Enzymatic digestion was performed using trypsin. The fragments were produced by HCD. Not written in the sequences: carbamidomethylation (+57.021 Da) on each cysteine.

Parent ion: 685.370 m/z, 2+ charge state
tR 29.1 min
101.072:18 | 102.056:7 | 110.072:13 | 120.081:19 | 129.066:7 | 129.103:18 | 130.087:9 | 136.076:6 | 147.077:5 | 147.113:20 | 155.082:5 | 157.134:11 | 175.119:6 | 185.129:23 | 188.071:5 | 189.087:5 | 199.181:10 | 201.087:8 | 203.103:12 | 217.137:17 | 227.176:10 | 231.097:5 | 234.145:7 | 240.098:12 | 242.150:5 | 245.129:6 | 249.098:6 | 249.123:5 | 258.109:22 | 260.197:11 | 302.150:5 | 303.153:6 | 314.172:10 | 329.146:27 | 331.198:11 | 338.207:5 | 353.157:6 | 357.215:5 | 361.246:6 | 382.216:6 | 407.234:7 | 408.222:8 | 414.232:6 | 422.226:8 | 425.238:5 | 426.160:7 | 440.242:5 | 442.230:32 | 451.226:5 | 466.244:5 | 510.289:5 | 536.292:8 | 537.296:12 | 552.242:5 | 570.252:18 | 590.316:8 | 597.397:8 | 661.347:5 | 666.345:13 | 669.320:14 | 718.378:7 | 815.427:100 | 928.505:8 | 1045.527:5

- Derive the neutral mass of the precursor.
  1368.725 Da, which is the difference m/z − 1.00728 multiplied by 2.

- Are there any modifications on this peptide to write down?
  No, none.

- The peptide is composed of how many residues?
  It has 14 residues.

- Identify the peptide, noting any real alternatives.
  * IAEQIPGASGAEVK (confidence 99%)

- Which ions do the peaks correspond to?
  {"y1": 147.11, "y6": 590.32, "y7": 661.35, "y8": 718.38, "y9": 815.43, "y10": 928.51, "b2": 185.13, "b3": 314.17, "b4": 442.23, "y1-H2O": 129.10, "y1-NH3": 130.09, "y3-H2O": 357.22, "a2": 157.13, "a4": 414.23, "internal GAE-H2O": 240.10, "internal GAE": 258.11, "internal AEQ": 329.15, "Imm-Q": 101.07, "Imm-E": 102.06}

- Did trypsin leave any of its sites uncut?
  Count: 0.